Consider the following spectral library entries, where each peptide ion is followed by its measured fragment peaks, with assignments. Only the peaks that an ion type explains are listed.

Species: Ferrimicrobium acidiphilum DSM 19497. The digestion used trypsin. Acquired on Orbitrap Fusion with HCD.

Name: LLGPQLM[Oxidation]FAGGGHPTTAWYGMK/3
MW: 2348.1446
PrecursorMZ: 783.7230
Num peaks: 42
199.1797 29 a2
227.1740 12 b2
283.1396 8 int GPQ
284.1956 6 b3
396.2247 7 int LGPQ
498.2383 5 y4
509.3105 4 b5
527.7545 14 y9++
681.8188 16 y13++
684.3205 6 y5
689.3262 54 y19+++
689.6605 85 y19+++ 13C
708.3345 71 y14-H2O++
717.3382 20 y14++
746.0285 15 y21+++
746.3632 31 y21+++ 13C
755.3582 4 y6
777.7208 4 parent-H2O+++
790.8716 31 y15++
832.3906 11 y16-CH4SO++
832.8917 14 y16-CH4SO++ 13C
856.4050 6 y7
864.3876 40 y16++
864.8911 49 y16++ 13C
888.9278 9 y17-CH4SO++
889.4285 17 y17-CH4SO++ 13C
920.9313 42 y17++
957.4591 5 y8
976.4507 8 y18-NH3++
984.9640 13 y18++
1001.4842 4 y19-CH4SO++
1030.0007 14 y20-CH4SO++
1030.4993 25 y20-CH4SO++ 13C
1033.4856 9 y19++
1054.5018 52 y9
1061.9999 51 y20++
1062.4999 100 y20++ 13C
1191.5662 4 y10
1305.6051 4 y12
1362.6372 5 y13
1363.6329 6 y13 13C
1580.7545 4 y15
ID confidence: 99%